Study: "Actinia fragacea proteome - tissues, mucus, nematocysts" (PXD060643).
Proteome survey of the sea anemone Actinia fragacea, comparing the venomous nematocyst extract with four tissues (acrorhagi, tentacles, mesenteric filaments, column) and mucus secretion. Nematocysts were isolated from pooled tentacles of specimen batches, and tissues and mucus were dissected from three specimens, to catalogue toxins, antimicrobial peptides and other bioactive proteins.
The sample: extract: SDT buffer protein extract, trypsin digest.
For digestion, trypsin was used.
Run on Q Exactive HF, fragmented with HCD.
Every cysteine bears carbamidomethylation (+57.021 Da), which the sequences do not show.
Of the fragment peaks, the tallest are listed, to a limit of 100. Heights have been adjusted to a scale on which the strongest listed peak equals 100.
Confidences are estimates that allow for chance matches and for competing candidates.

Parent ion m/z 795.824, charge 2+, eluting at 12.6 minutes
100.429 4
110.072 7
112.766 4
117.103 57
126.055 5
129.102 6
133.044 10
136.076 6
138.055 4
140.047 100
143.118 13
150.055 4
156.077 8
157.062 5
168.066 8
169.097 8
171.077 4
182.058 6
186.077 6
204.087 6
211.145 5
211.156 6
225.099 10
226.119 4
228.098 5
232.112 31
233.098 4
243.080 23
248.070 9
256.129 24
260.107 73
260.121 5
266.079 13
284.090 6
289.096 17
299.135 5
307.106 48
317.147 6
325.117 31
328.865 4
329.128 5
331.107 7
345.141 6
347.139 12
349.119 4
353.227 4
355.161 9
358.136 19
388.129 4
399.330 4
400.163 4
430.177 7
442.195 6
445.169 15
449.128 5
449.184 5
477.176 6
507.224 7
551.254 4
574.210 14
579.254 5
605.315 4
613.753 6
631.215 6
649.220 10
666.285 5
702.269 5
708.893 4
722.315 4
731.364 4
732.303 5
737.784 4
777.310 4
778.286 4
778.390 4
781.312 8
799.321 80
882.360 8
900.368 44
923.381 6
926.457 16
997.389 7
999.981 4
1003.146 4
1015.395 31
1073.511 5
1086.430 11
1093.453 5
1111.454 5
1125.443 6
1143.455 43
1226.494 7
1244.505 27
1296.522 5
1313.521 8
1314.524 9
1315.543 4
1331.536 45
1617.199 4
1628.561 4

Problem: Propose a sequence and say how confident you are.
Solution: VCSTGADTPQESHSD
Confidence in the match: 0.99

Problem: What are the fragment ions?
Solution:
ion	m/z
y(7)	799.321
b(2)	260.107
y(13)	1331.536
y(8)	900.368
y(11)	1143.455
a(2)	232.112
y(9)	1015.395
y(12)	1244.505
y(3)	358.136
y(4)	445.169
y(5)	574.210
b(3)	347.139
y(10)	1086.430
int. SH	225.099
C(cam) immonium	133.044
int. CS	248.070
int. PQE	355.161
y(13)-H2O 13C	1314.524
y(8)-H2O	882.360
y(13)-H2O	1313.521
y(7)-H2O	781.312
b(4)-H2O	430.177
H immonium	110.072
y(12)-H2O	1226.494
y(9)-H2O	997.389
int. CST-H2O	331.107
int. STGA	317.147
y(11)-H2O	1125.443
int. DTPQ	442.195
y(12)-H2O++	613.753
int. QES	345.141
b(3)-H2O	329.128
int. PQESHS	666.285
y(6)	702.269
int. PQESH	579.254
int. CST	349.119
int. PQ	226.119
y(7)++	400.163

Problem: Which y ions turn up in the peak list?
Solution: y3, y4, y5, y6, y7, y8, y9, y10, y11, y12 and y13.

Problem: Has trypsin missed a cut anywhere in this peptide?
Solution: Zero missed sites.